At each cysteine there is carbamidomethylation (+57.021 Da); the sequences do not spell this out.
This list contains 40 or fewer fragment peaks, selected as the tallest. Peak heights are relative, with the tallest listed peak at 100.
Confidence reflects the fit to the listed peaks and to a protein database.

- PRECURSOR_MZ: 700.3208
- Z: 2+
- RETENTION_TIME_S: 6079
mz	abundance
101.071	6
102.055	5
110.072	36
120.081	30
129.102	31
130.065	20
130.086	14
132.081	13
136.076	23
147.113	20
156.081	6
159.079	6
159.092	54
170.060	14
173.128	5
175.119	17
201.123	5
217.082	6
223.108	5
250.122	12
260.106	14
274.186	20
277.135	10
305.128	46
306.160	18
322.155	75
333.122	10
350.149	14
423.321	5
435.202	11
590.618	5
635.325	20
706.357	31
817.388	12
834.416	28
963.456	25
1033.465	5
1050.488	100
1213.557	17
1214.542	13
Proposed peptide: WYSEQASIEMR, probability 0.65; else WYSEQASLEMR, probability 0.35
Mass alone cannot separate the I and L versions.
Fragment matches, assuming the first:
101.071  imm. Q
102.055  imm. E
136.076  imm. Y
159.079  internal AS
159.092  imm. W
173.128  internal SI-CO
175.119  y1
201.123  internal SI
217.082  internal SE
306.160  y2
322.155  a2
350.149  b2
435.202  y3
635.325  y5
706.357  y6
817.388  y7-NH3
834.416  y7
963.456  y8
1033.465  y9-NH3
1050.488  y9
1213.557  y10

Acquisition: Sample origin: Homo sapiens. Conditions of this sample: material: peripheral blood mononuclear cell nuclear extract; treatment: none (nuclear proteome); extract: nuclear extract, FASP digest; method: label-free, SAX fractionation; fraction: SAX pH 6. Fragment ions were generated by HCD.